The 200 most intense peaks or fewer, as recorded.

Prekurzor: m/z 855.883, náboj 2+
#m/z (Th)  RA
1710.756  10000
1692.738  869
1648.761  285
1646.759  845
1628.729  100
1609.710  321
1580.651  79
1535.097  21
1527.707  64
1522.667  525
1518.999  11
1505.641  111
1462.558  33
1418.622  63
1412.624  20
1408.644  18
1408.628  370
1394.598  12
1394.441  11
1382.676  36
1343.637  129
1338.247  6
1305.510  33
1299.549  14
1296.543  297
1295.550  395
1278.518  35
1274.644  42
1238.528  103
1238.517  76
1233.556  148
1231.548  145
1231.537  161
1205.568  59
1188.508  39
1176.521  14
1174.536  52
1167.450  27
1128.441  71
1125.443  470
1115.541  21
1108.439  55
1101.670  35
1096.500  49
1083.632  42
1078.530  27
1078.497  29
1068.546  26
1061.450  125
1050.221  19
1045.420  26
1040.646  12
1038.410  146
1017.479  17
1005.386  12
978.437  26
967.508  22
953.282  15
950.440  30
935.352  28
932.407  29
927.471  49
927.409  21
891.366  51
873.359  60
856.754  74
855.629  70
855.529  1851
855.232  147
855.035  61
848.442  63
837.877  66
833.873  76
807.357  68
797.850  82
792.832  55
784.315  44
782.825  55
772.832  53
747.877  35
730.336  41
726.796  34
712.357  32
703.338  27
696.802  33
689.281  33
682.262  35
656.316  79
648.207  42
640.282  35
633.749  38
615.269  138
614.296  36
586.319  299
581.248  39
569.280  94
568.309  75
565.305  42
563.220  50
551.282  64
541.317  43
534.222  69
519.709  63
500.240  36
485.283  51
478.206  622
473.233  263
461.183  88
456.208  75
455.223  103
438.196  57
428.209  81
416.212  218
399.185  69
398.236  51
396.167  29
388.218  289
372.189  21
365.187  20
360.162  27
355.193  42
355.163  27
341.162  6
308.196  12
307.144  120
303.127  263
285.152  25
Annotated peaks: p = 1710.756, y4 = 478.206, y13 = 1522.667, y9 = 1125.443, y11 = 1295.550, y12 = 1408.628, y14 = 1609.710, b6 = 586.319, y11 isotope = 1296.543, a4 = 388.218, b5 = 473.233, b3 = 303.127, b4 = 416.212, b11 = 1233.556, y8 = 1038.410, y11-CH4SO = 1231.548, y5 = 615.269, y9-CH4SO = 1061.450, y2 = 307.144, y13-NH3 = 1505.641, b5-H2O = 455.223, y10 = 1238.528, y4-NH3 = 461.183, b7-NH3 = 656.316, b5-NH3 = 456.208, b6-H2O = 568.309, b4-NH3 = 399.185, y8++ = 519.709, y7-H2O = 873.359, b14++ = 782.825, internal NIGL = 398.236, y7 = 891.366, y9++ = 563.220, b10 = 1096.500, y11-NH3 = 1278.518, b10-H2O = 1078.497, b9-NH3 = 932.407, internal NIG = 285.152, internal SNIG = 372.189
Possible sequences: {"TSNIGLSM[Oxidation]EFHGNC[Carbamidomethyl]K": 0.99}
Modifications: oxidation on M8 and carbamidomethylation on C14; Calculated monoisotopic mass: 1709.7501 Da; Bond coverage: 12 of 14; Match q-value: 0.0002; Protein's organism: Mus musculus; Measured neutral mass: 1709.751 Da; Residues whose order the peaks leave open: E9-F10, G12-N13

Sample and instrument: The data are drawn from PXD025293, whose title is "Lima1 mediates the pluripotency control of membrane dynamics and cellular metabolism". Organism of origin: Mus musculus. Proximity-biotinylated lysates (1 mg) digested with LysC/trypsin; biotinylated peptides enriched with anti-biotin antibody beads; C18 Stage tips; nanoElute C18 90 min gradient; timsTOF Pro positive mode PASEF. Conditions of this sample: treatment: proximity-dependent biotinylation of Lima1 interactors; extract: anti-biotin antibody enrichment of biotinylated peptides. Digestion was done with trypsin. The mass spectrometer was timsTOF Pro. Fragment m/z values are singly charged equivalents where a charge could be assigned, and as recorded otherwise.